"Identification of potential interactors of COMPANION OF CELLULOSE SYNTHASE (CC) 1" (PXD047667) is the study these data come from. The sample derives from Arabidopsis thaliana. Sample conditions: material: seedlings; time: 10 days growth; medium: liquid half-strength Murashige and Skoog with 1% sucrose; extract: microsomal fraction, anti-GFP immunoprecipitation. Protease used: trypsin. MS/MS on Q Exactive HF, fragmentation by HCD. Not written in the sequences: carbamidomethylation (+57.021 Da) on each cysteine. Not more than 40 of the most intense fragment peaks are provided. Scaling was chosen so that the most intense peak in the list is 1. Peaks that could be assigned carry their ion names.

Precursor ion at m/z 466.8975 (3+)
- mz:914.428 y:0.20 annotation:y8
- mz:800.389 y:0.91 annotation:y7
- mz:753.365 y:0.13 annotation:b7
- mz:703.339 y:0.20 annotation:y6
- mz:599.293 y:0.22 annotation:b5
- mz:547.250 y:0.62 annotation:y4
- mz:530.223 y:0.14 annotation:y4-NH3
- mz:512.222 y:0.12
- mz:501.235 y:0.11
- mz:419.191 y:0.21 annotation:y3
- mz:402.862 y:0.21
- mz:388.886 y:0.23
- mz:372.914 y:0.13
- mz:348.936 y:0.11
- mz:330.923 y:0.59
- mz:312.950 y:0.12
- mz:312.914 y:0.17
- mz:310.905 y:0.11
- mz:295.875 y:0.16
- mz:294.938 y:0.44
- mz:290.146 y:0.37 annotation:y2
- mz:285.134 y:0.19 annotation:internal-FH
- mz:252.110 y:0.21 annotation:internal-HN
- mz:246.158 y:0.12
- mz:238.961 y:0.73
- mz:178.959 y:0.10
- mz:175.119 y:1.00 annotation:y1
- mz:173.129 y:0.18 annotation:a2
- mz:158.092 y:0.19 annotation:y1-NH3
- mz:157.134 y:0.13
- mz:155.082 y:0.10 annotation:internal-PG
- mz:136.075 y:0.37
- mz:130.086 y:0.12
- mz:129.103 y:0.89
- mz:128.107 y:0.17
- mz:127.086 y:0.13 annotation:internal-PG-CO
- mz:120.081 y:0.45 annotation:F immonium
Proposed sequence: VTFHNPGVQEDR, firm
Modified residues: none; Molecular formula: C60H91N19O20; Monoisotopic mass: 1397.6688 Da; Mass error: +1.4 ppm; Bond coverage: 8 of 11; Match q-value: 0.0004; Stretches of unproven order: V1-H4